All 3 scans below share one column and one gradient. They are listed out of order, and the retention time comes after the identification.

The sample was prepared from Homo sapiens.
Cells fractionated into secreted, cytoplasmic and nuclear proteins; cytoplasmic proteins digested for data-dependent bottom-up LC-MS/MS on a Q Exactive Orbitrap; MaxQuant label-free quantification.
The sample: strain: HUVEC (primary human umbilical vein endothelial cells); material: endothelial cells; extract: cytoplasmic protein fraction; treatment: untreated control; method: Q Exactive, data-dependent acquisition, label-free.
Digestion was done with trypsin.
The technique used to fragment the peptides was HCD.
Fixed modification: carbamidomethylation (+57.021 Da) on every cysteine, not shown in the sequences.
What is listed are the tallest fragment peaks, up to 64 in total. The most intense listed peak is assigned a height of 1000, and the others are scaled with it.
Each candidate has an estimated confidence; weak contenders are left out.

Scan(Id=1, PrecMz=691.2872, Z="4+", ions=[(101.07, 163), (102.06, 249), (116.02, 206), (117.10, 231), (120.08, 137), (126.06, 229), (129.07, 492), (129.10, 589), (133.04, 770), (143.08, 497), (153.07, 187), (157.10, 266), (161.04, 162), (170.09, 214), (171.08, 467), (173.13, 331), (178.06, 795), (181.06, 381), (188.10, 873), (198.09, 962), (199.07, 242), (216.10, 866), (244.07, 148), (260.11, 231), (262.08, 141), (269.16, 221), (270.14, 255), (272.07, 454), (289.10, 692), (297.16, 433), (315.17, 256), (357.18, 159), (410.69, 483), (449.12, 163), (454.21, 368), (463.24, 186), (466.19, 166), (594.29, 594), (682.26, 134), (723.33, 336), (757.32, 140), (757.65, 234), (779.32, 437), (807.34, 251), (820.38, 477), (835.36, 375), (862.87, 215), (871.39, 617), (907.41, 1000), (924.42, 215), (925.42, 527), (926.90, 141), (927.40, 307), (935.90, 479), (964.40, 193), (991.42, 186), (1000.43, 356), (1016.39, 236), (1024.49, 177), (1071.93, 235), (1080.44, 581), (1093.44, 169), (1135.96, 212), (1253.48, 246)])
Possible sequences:
  NTVCQCEEGTFREEDSPEMCRK: 0.99
Labelled peaks:
101.07  imm Q
102.06  imm E
120.08  imm F
129.10  y1-H2O
133.04  imm C(cam)
188.10  a2
198.09  b2-H2O
199.07  b2-NH3
216.10  b2
260.11  int VC
289.10  int CQ
297.16  b3-H2O
315.17  b3
410.69  y6^2
449.12  int CQC
454.21  y7^2
463.24  y3
594.29  y4
723.33  y5
820.38  y6
862.87  y14-NH3^2
871.39  y14^2
907.41  y7
926.90  y15-H2O^2
927.40  y15-NH3^2
935.90  y15^2
991.42  y16-H2O^2
1000.43  y16^2
1071.93  y17-NH3^2
1080.44  y17^2
1135.96  y18-NH3^2
RT: 21.3 min

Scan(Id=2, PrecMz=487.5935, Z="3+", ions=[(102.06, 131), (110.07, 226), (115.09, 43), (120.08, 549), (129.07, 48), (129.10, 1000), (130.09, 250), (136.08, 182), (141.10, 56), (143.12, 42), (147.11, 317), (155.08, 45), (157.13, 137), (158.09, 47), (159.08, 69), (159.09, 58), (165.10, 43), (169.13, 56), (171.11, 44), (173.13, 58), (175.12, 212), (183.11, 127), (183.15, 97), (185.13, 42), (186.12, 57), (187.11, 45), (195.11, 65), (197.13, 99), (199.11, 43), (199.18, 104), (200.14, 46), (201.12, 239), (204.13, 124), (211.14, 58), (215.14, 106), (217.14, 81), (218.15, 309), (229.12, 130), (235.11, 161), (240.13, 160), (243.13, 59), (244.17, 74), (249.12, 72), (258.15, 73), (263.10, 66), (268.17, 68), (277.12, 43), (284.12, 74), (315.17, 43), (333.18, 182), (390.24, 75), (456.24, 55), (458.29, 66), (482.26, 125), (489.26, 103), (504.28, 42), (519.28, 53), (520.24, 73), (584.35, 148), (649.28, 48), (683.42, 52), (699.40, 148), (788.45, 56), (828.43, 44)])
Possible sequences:
  IDFEKEPLGVN(+0.98)AK: 0.99
Labelled peaks:
102.06  imm E
120.08  imm F
129.10  y1-H2O
130.09  y1-NH3
147.11  y1
200.14  y2-H2O
201.12  a2
218.15  y2
229.12  b2
268.17  int PLG
315.17  y3-H2O
333.18  y3
482.26  int PLGVN(+0.98)
489.26  y5
699.40  y7
RT: 68.9 min

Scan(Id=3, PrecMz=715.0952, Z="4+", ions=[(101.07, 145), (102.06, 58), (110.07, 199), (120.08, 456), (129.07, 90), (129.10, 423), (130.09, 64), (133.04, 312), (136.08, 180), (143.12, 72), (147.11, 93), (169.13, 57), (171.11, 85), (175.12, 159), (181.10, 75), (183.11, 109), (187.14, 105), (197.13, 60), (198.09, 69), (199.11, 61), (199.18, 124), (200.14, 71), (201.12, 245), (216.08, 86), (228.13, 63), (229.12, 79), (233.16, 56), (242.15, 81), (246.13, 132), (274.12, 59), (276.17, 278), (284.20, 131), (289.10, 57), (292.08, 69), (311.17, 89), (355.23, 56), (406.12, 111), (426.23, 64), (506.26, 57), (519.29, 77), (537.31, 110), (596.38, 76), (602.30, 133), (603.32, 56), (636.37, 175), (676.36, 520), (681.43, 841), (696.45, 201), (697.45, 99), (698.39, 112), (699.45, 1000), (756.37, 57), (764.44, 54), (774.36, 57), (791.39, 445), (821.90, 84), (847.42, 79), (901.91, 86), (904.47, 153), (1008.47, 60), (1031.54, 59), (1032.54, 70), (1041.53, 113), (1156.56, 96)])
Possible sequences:
  EVKPTVQCICMNLQDHLN(+0.98)GLTETR: 0.99
Labelled peaks:
101.07  imm Q
102.06  a1
110.07  imm H
133.04  imm C(cam)
175.12  y1
201.12  a2
229.12  b2
276.17  y2
406.12  int CMN
506.26  y4
537.31  b5-H2O
636.37  b6-H2O
676.36  y6
756.37  y13^2
774.36  y7-NH3
791.39  y7
821.90  y14^2
901.91  y15^2
904.47  y8
1041.53  y9
1156.56  y10
RT: 123.3 min